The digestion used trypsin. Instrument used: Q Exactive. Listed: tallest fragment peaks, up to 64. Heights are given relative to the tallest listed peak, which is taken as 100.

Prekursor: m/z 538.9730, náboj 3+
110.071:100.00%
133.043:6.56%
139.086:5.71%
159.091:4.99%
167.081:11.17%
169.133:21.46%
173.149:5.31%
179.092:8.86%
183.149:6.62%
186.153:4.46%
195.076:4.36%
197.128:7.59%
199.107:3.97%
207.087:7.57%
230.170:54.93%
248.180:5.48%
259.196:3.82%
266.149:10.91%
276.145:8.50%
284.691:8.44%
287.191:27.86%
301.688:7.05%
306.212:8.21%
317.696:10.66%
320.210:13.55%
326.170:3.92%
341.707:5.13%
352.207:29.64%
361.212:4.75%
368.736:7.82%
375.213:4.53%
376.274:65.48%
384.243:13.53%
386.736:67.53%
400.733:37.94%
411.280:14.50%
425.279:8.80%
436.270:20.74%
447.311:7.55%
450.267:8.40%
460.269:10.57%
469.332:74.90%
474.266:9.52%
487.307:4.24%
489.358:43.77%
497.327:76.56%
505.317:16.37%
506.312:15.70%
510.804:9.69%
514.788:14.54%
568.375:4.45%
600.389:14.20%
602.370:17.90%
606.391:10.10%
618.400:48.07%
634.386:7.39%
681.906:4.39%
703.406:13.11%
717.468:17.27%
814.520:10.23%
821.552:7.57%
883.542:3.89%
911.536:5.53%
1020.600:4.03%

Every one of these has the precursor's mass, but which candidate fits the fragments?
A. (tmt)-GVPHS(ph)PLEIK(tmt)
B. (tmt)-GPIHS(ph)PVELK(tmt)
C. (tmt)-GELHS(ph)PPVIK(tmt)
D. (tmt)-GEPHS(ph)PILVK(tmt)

B
The number of matched b and y ions is 4 for A, 10 for B, 3 for C and 2 for D.

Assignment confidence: 0.99
Identified fragments:
mz,ion
110.07,Imm-H
169.13,internal PV-CO
197.13,internal PV
230.17,tag ion
259.20,a(1)
287.19,b(1)
317.70,b(4)++
326.17,internal PVE
352.21,b(5)-H3PO4++
376.27,y(1)
384.24,b(2)
400.73,b(6)-H3PO4++
450.27,b(7)-H3PO4++
469.33,a(3)
489.36,y(2)
497.33,b(3)
506.31,prec-H3PO4+++
510.80,y(7)-H3PO4++
514.79,b(8)-H3PO4++
600.39,y(3)-H2O
606.39,a(4)
618.40,y(3)
634.39,b(4)
703.41,b(5)-H3PO4
717.47,y(4)
814.52,y(5)
883.54,y(6)-H3PO4
1020.60,y(7)-H3PO4